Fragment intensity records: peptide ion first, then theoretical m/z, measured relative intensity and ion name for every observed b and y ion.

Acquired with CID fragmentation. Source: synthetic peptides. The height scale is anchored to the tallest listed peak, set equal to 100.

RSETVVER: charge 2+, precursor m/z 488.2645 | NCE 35
175.119/57.7 y1
244.140/5.3 b2
287.153/8.9 b5^2+
302.177/1.5 y5^2+
304.162/6.9 y2
336.687/3.6 b6^2+
373.183/23.7 b3
401.209/4.6 b7^2+
403.230/11.0 y3
410.214/20.2 y7^2+
474.231/19.3 b4
502.298/6.6 y4
573.299/29.9 b5
603.346/42.4 y5
672.367/55.5 b6
732.389/18.3 y6
801.410/100.0 b7
819.421/36.4 y7

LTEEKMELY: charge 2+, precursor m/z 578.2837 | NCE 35
182.081/24.3 y1
215.139/18.1 b2
295.165/18.2 y2
301.163/0.1 b5^2+
342.175/0.3 y5^2+
344.182/1.9 b3
366.683/0.1 b6^2+
424.208/1.9 y3
431.205/2.6 b7^2+
471.218/5.9 y7^2+
487.747/27.2 b8^2+
521.742/9.3 y8^2+
555.248/7.0 y4
601.319/3.9 b5
683.343/11.5 y5
732.360/6.9 b6
812.386/17.7 y6
861.402/36.0 b7
941.428/67.9 y7
974.486/100.0 b8
1042.476/8.1 y8

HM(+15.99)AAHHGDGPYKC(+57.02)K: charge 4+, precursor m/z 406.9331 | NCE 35
143.054/0.1 b2^2+
147.113/1.2 y1
200.105/0.1 y4^3+
218.123/0.5 y3^2+
232.456/0.3 y5^3+
234.436/2.0 b6^3+
253.443/0.2 b7^3+
282.621/4.3 b5^2+
285.102/1.8 b2
289.806/2.3 y7^3+
299.655/1.2 y4^2+
307.143/6.7 y2
308.813/4.3 y8^3+
310.793/6.5 b9^3+
343.144/3.2 b10^3+
348.181/9.2 y5^2+
351.150/5.6 b6^2+
354.499/81.6 y9^3+
356.139/2.9 b3
376.692/100.0 y6^2+
379.661/7.1 b7^2+
397.498/17.3 b11^3+
400.186/3.9 y10^3+
423.865/2.2 y11^3+
427.176/4.5 b4
434.205/1.6 y7^2+
435.238/8.2 y3
437.175/54.1 b8^2+
440.196/0.9 b12^3+
447.544/7.0 y12^3+
462.716/19.9 y8^2+
465.685/14.2 b9^2+
493.540/10.8 b13^3+
496.555/19.4 y13^3+
514.212/2.0 b10^2+
531.245/24.1 y9^2+
564.235/16.4 b5
595.743/1.4 b11^2+
598.302/4.8 y4
599.775/1.9 y10^2+
635.293/1.1 y11^2+
659.791/1.5 b12^2+
670.812/1.1 y12^2+
695.354/0.2 y5
744.330/0.1 y13^2+
752.376/0.8 y6
867.403/0.4 y7
873.342/0.1 b8
924.424/0.4 y8

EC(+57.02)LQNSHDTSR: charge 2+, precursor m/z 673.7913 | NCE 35
290.081/22.2 b2
363.199/40.4 y3
478.226/40.2 y4
529.255/57.1 y9^2+
531.223/21.9 b4
586.735/17.9 b10^2+
609.270/100.0 y10^2+
615.284/31.8 y5
645.266/6.8 b5
702.317/43.4 y6
816.359/76.4 y7
869.357/21.1 b7
944.418/24.4 y8
984.384/37.3 b8
1085.432/6.9 b9

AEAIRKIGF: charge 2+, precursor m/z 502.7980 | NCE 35
166.086/5.1 y1
201.087/14.7 b2
223.108/9.1 y2
271.158/0.4 b5^2+
272.124/6.5 b3
310.698/0.4 y5^2+
335.206/0.4 b6^2+
336.192/3.1 y3
367.240/4.5 y6^2+
385.208/2.4 b4
391.748/38.1 b7^2+
402.758/100.0 y7^2+
420.259/13.7 b8^2+
464.287/5.0 y4
467.279/14.5 y8^2+
541.309/4.9 b5
620.388/11.1 y5
669.404/22.4 b6
733.472/9.1 y6
782.488/13.5 b7
804.509/22.6 y7
839.510/1.9 b8
933.552/0.6 y8

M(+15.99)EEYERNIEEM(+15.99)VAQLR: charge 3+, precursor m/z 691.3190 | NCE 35
244.153/0.3 y4^2+
277.085/6.3 b2
288.203/6.3 y2
293.687/0.8 y5^2+
367.205/2.5 y6^2+
406.128/11.9 b3
416.262/16.7 y3
427.671/0.7 b6^2+
431.726/6.3 y7^2+
484.693/14.3 b7^2+
487.299/55.2 y4
496.247/1.9 y8^2+
541.235/17.7 b8^2+
552.790/2.5 y9^2+
569.191/4.6 b4
586.367/22.1 y5
605.756/24.7 b9^2+
609.811/1.6 y10^2+
670.277/100.0 b10^2+
687.862/0.1 y11^2+
698.234/2.2 b5
733.403/15.6 y6
743.795/44.7 b11^2+
752.383/15.1 y12^2+
793.329/24.4 b12^2+
828.848/15.6 b13^2+
833.914/43.7 y13^2+
854.335/3.3 b6
862.445/22.7 y7
892.877/11.3 b14^2+
898.436/47.1 y14^2+
949.419/12.4 b15^2+
962.957/9.5 y15^2+
968.378/9.1 b7
991.488/19.8 y8
1081.462/10.1 b8
1104.572/1.0 y9
1210.505/7.3 b9
1218.615/0.7 y10
1339.547/2.3 b10
1374.716/0.1 y11
1486.583/0.5 b11
1585.651/0.1 b12
1656.688/0.1 b13

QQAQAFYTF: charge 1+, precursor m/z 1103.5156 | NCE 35
328.162/2.0 b3
430.197/0.9 y3
456.220/11.0 b4
527.257/15.6 b5
577.266/5.6 y4
648.303/7.1 y5
674.326/31.5 b6
776.361/23.8 y6
837.389/84.0 b7
847.398/20.0 y7
938.437/100.0 b8
975.457/2.1 y8

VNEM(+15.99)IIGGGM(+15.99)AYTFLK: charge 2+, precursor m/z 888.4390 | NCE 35
260.197/1.4 y2
343.161/2.0 b3
407.265/5.7 y3
490.197/3.7 b4
502.250/0.7 y9^2+
508.313/14.3 y4
587.302/1.3 y11^2+
603.281/15.3 b5
643.844/0.9 y12^2+
671.376/11.9 y5
716.365/27.9 b6
717.362/7.2 y13^2+
742.413/10.2 y6
773.386/9.3 b7
781.883/17.5 y14^2+
830.408/4.9 b8
838.905/4.5 y15^2+
946.470/11.5 y8
1003.492/23.5 y9
1034.464/5.4 b10
1060.513/100.0 y10
1105.502/4.6 b11
1173.597/41.6 y11
1268.565/12.5 b12
1286.681/9.0 y12
1369.613/3.6 b13
1433.717/3.4 y13
1516.681/3.0 b14
1562.759/3.9 y14
1629.765/7.1 b15

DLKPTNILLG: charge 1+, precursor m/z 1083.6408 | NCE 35
302.207/0.1 y3
357.213/0.8 b3
415.292/0.8 y4
454.266/1.9 b4
529.334/0.6 y5
555.314/3.3 b5
630.382/0.3 y6
669.357/5.9 b6
727.435/38.4 y7
782.441/41.3 b7
855.530/18.9 y8
895.525/42.4 b8
968.614/60.8 y9
1008.609/100.0 b9

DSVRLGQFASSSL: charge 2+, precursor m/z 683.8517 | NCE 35
203.066/0.3 b2
219.134/13.4 y2
302.135/2.0 b3
306.166/12.3 y3
393.198/16.6 y4
452.238/2.7 b8^2+
458.236/22.0 b4
464.235/14.1 y5
487.756/16.8 b9^2+
531.272/30.5 b10^2+
533.288/3.0 y10^2+
571.320/24.5 b5
574.788/13.0 b11^2+
582.822/17.0 y11^2+
611.304/32.7 y6
618.304/43.3 b12^2+
626.338/18.1 y12^2+
628.341/15.9 b6
739.362/8.1 y7
756.400/46.4 b7
796.384/13.7 y8
903.468/39.5 b8
909.468/19.4 y9
974.505/100.0 b9
1061.537/51.6 b10
1065.569/15.1 y10
1148.569/33.2 b11
1164.637/1.0 y11
1235.601/3.2 b12
1251.669/0.1 y12

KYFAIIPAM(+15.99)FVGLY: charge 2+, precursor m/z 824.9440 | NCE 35
292.166/0.4 b2
295.165/1.0 y2
352.187/1.6 y3
417.250/0.5 b7^2+
439.234/1.4 b3
451.255/1.0 y4
510.271/2.1 b4
526.286/0.3 b9^2+
598.324/2.0 y5
599.820/1.9 b10^2+
623.355/30.7 b5
649.354/3.1 b11^2+
677.865/20.6 b12^2+
734.407/15.4 b13^2+
736.439/100.0 b6
745.359/1.5 y6
833.492/0.6 b7
904.529/1.5 b8
913.449/93.3 y8
1026.533/29.3 y9
1051.564/3.2 b9
1139.617/1.9 y10
1198.633/2.9 b10
1210.654/2.0 y11
1297.701/11.9 b11
1354.723/4.7 b12
1357.722/0.7 y12
1467.807/0.5 b13
1520.786/0.1 y13

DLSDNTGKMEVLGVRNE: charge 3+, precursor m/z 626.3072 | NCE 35
229.118/2.1 b2
259.140/0.9 y4^2+
262.103/3.4 y2
287.651/0.8 y5^2+
316.150/0.6 b3
344.193/7.7 y6^2+
393.727/2.1 y7^2+
416.196/0.4 b8^2+
418.204/10.6 y3
431.177/0.9 b4
458.248/0.7 y8^2+
481.716/1.2 b9^2+
517.273/21.1 y4
523.769/2.0 y9^2+
545.220/3.0 b5
546.237/9.4 b10^2+
574.294/96.1 y5
587.816/10.5 y10^2+
595.772/31.5 b11^2+
616.327/6.3 y11^2+
646.268/3.1 b6
652.314/100.0 b12^2+
666.851/3.5 y12^2+
680.824/34.3 b13^2+
687.378/20.1 y6
703.289/1.8 b7
723.872/2.2 y13^2+
730.359/17.0 b14^2+
781.386/2.9 y14^2+
786.447/5.2 y7
808.409/34.3 b15^2+
824.902/26.0 y15^2+
831.384/3.5 b8
865.431/12.0 b16^2+
881.444/0.7 y16^2+
915.489/1.0 y8
962.425/1.8 b9
1046.530/0.4 y9
1091.467/4.9 b10
1174.625/0.3 y10
1190.536/8.7 b11
1231.646/0.1 y11
1303.620/0.4 b12
1332.694/0.1 y12
1360.641/0.1 b13